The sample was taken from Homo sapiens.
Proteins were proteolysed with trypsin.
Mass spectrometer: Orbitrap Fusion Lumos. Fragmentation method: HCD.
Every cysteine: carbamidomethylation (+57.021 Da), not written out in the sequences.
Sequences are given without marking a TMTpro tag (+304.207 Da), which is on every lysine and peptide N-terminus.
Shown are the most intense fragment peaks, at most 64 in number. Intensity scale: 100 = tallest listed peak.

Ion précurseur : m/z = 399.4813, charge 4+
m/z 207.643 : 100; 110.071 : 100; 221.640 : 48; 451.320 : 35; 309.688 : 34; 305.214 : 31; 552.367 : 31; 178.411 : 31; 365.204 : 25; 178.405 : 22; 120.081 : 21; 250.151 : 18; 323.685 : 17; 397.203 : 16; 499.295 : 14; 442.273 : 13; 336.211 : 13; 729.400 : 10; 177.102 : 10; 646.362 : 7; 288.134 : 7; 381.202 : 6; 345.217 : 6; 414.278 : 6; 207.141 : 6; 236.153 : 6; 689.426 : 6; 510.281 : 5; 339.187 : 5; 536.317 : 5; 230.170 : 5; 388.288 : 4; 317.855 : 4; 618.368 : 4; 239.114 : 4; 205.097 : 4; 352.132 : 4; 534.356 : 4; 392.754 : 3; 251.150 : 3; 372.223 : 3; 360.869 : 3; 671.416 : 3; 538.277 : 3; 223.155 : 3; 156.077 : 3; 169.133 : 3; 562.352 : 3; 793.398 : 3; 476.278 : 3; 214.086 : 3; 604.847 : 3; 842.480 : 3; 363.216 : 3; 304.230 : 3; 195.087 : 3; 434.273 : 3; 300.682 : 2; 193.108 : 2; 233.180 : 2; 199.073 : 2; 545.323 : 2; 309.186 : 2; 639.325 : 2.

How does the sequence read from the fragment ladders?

The uncharged mass of the precursor at m/z 399.4813 (4+) is 1593.896 Da.

y ladder, starting at 19.018 for water plus a proton, read from the C-terminus:
y1 451.320: +432.302 = K(+304.21)
y2 552.367: +101.047 = T
y3 689.426: +137.059 = H
MH+ - last y ion: 905.48 = a gap of unknown composition

b ladder as read from the N-terminus, with a proton (1.007) as the base:
b1 442.273: +441.266 = H with the terminal +304.21
b2 499.295: +57.022 = G
b3 646.362: +147.067 = F
b4 793.398: +147.036 = M(+15.99)

Joining the ladders at b 793.398 and y 689.426: 113.09 = L/I

Spectrum assigned to HGFM[Oxidation]LHTK (calc. 1593.895 Da). The mass differences alone cannot distinguish L from I.

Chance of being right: 0.99
Assignments:
110.071 Imm-H
120.081 Imm-F
177.102 int. GF-28
205.097 int. GF
221.640 b1(2+)
223.155 int. LH-28
239.114 int. HT
250.151 b2(2+)
251.150 int. LH
305.214 cleaved tag
323.685 b3(2+)
336.211 y3-18(2+)
345.217 y3(2+)
352.132 int. GFM[Oxidation]
392.754 y4-18(2+)
397.203 b4(2+)
414.278 a1
442.273 b1
451.320 y1
499.295 b2
534.356 y2-18
552.367 y2
618.368 a3
646.362 b3
671.416 y3-18
689.426 y3
729.400 b4-64
793.398 b4
842.480 b5-64